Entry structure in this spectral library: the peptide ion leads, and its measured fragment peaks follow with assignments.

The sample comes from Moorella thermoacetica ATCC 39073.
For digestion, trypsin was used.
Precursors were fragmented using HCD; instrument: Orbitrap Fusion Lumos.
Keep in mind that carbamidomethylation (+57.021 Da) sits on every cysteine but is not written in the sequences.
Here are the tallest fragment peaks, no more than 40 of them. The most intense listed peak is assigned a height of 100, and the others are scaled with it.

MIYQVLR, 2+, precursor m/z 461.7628
129.10;4
130.09;3
136.08;11 [imm Y]
143.12;6
147.11;5
172.12;20
175.12;10 [y1]
181.10;2
182.13;5
183.11;7
200.14;4
201.12;3
210.12;3
217.14;64 [a2]
245.13;7 [b2]
249.16;2
271.18;3 [y2-NH3]
288.20;3 [y2]
292.13;9 [internal-YQ]
317.22;3
370.25;2 [y3-NH3]
387.27;10 [y3]
391.20;4 [internal-YQV]
452.26;10
464.29;3
465.29;5
498.30;4 [y4-NH3]
510.27;5
515.33;17 [y4]
594.33;4
595.34;5
643.34;3
644.33;5
661.37;3 [y5-NH3]
678.39;100 [y5]
693.40;4
694.41;8
729.35;2
791.48;19 [y6]
826.41;5
P(correct): 99%

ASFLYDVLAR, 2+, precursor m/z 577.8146
120.08;40 [imm F]
136.08;12 [imm Y]
159.09;13
169.13;31
175.12;10 [y1]
178.24;6
178.26;7
187.09;8
197.13;28
203.10;8
216.11;16
233.17;17
238.12;10
244.11;16
288.13;35 [b3-H2O]
289.16;6
306.15;8 [b3]
310.21;12
341.16;11
351.20;7
355.07;9
388.23;12
456.29;27
458.31;23 [y4]
464.29;6
489.77;12
501.32;12
527.36;14
562.92;7
573.34;33 [y5]
599.38;10
602.36;37
683.45;16
715.45;70
736.40;100 [y6]
796.53;8
814.52;18
849.48;48 [y7]
911.57;54
996.55;13 [y8]
P(correct): 99%

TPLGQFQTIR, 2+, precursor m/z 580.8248
129.10;9
147.11;8
157.13;36
169.13;20
171.11;20 [a2]
173.13;18
175.12;14 [y1]
183.15;23
185.13;44
197.13;11
199.11;15 [b2]
204.14;18
211.14;14
215.14;10
243.13;12
256.17;34
312.16;22
312.19;7 [b3]
333.18;32
361.18;26
480.27;8
517.31;8 [y4]
530.31;32 [y9²⁺]
537.78;8
563.23;10
620.34;20
635.84;33
636.35;38
664.38;22 [y5]
685.88;8
706.39;8
772.39;8
792.44;12 [y6]
849.46;100 [y7]
862.45;10
942.50;8
946.45;8
959.53;25
962.54;48 [y8]
1074.56;8
P(correct): 99%

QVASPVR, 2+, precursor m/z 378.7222
129.10;18
130.09;13
131.08;9 [internal-AS-CO]
141.10;7
145.10;30
147.11;13
155.08;7
158.09;10 [y1-NH3]
159.08;8 [internal-AS]
169.13;19 [internal-PV-CO]
171.11;10 [internal-VA]
173.09;12
173.13;47
175.12;61 [y1]
181.10;9
182.13;56
183.11;46
185.17;15
186.12;18
197.13;9 [internal-PV]
200.14;19 [a2]
210.12;13 [b2-H2O]
284.17;11
348.71;12
354.21;20 [y3-NH3]
369.72;20 [precursor-H2O²⁺]
370.65;25
371.24;57 [y3]
391.24;8
444.22;10
458.27;22 [y4]
459.27;11
511.30;10 [y5-H2O]
529.31;100 [y5]
559.28;10
628.38;9 [y6]
658.35;8
660.33;18
684.42;9
697.35;8
P(correct): 99%